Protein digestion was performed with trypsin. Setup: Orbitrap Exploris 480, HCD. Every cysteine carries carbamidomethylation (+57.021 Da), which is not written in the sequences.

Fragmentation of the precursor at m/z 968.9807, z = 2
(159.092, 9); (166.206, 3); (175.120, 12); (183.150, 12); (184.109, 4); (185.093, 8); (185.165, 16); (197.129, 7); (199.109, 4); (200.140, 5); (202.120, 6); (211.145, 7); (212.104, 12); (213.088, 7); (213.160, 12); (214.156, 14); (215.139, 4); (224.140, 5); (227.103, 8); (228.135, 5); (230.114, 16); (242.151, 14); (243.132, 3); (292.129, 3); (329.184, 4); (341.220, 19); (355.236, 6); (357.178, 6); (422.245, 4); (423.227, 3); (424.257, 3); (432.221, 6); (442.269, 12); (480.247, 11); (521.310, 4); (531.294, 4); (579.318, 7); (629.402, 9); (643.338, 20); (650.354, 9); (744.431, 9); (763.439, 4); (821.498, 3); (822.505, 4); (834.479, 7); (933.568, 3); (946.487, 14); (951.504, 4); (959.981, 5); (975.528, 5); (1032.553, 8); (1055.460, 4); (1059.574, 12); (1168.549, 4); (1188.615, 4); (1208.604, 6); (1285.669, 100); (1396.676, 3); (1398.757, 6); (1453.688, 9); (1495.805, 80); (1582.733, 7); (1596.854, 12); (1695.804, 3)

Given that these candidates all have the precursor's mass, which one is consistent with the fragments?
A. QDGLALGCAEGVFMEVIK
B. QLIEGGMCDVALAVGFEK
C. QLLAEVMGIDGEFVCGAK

QLIEGGMCDVALAVGFEK, candidate B.

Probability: 0.99
Matched peaks: 214.156 [a2], 224.140 [b2-H2O], 242.151 [b2], 355.236 [b3], 423.227 [y3], 480.247 [y4], 579.318 [y5], 650.354 [y6], 763.439 [y7], 834.479 [y8], 959.981 [precursor-H2O^2], 1208.604 [y11], 1396.676 [y13], 1453.688 [y14], 1582.733 [y15], 1695.804 [y16]
Probably co-isolated: LVQTPIPEISDDEVLLR (2+), giving 175.120 [y1], 213.160 [b2], 341.220 [b3], 442.269 [b4], 629.402 [y5], 744.431 [y6], 946.487 [y8], 1059.574 [y9], 1188.615 [y10], 1285.669 [y11], 1398.757 [y12], 1495.805 [y13], 1596.854 [y14]